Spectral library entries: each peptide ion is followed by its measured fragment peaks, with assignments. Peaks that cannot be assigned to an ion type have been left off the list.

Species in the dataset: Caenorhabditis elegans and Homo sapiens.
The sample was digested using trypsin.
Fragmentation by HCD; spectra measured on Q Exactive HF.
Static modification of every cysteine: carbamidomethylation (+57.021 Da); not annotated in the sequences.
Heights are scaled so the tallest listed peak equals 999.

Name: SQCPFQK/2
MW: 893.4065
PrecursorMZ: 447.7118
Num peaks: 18
70.066 839 imm(P)
84.045 366 imm(Q-NH3)
84.081 716 imm(K-NH3)
101.072 320 imm(Q)
120.081 730 imm(F)
129.103 992 y1-H2O
130.087 709 y1-NH3
133.043 201 imm(C(cam))
147.113 999 y1
199.072 191 b2-NH3
216.098 518 b2
257.162 119 y2-H2O
258.144 306 y2-NH3
275.172 192 y2
373.188 135 PFQ internal
405.159 127 CPF internal
519.294 251 y4
679.321 161 y5
Match confidence: 0.95

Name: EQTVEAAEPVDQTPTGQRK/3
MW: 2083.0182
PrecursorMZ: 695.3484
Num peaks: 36
143.082 107 AA internal
147.113 281 y1
169.134 360 PV-CO internal
173.093 152 EA-CO internal
173.129 254 TV-CO internal
197.129 328 PV internal
201.087 266 EA internal
201.122 239 TV internal
229.119 118 VE internal
240.098 635 b2-H2O
241.082 173 b2-NH3
254.113 104 EAA-H2O internal
258.109 287 b2
272.125 157 EAA internal
300.156 128 VEA internal
312.155 306 PVD internal
330.167 142 TVE internal
341.146 599 b3-H2O
359.157 106 b3
440.215 240 b4-H2O
488.295 104 y4
604.823 113 y11-H2O++
605.318 152 y11-NH3++
613.829 999 y11++
641.270 136 b6-NH3
669.347 180 y12-H2O++
686.397 570 y6
713.868 175 y13++
749.389 300 y14++
787.446 227 y7
804.902 157 y15-H2O++
813.906 242 y15++
863.442 139 y16++
915.505 249 y8
1030.531 301 y9
1226.654 820 y11
Match confidence: 0.99

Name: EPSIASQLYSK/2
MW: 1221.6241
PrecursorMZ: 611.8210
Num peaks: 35
86.097 723 imm(L/I)
101.071 151 imm(Q)
102.056 126 a1
129.102 327 y1-H2O
130.086 197 y1-NH3
136.076 287 imm(Y)
147.113 395 y1
159.077 59 AS internal
173.128 999 SI-CO internal
185.091 85 PS internal
199.108 125 a2
201.123 168 SI internal
209.092 396 b2-H2O
214.155 144 QL-CO internal
216.098 109 SQ internal
216.134 70 y2-H2O
227.102 68 b2
234.145 311 y2
242.151 73 QL internal
269.125 68 ASQ-H2O internal
287.136 219 ASQ internal
296.123 207 b3-H2O
329.182 182 SQL internal
397.209 397 y3
400.220 157 IASQ internal
409.210 194 b4-H2O
480.243 92 b5-H2O
510.293 154 y4
621.324 69 y5-NH3
638.346 69 y5
725.384 450 y6
778.409 72 y7-H2O
796.420 691 y7
909.499 67 y8
996.536 159 y9
Match confidence: 0.99

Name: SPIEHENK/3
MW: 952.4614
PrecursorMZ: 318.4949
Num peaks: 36
70.066 999 imm(P)
74.061 78 y1++
84.045 56 imm(E-H2O)
84.082 393 imm(K-NH3)
86.097 421 imm(L/I)
102.056 134 imm(E)
110.072 230 imm(H)
129.103 416 y1-H2O
130.087 220 y1-NH3
147.113 272 y1
157.097 265 a2
183.150 458 PI-CO internal
185.093 65 b2
211.144 85 PI internal
215.139 116 IE-CO internal
243.136 55 IE internal
244.130 32 y2-NH3
249.099 114 EH-H2O internal
261.155 194 y2
264.132 90 y4++
267.109 230 EH internal
289.484 311 y7+++
328.654 44 y5++
372.189 119 y3-H2O
378.142 50 EHE-H2O internal
380.193 77 IEH internal
381.151 33 HEN internal
385.196 146 y6++
390.197 84 y3
396.152 83 EHE internal
433.722 43 y7++
477.246 36 PIEH internal
527.259 163 y4
638.293 72 y5-H2O
656.300 154 y5
769.383 61 y6
Match confidence: 0.99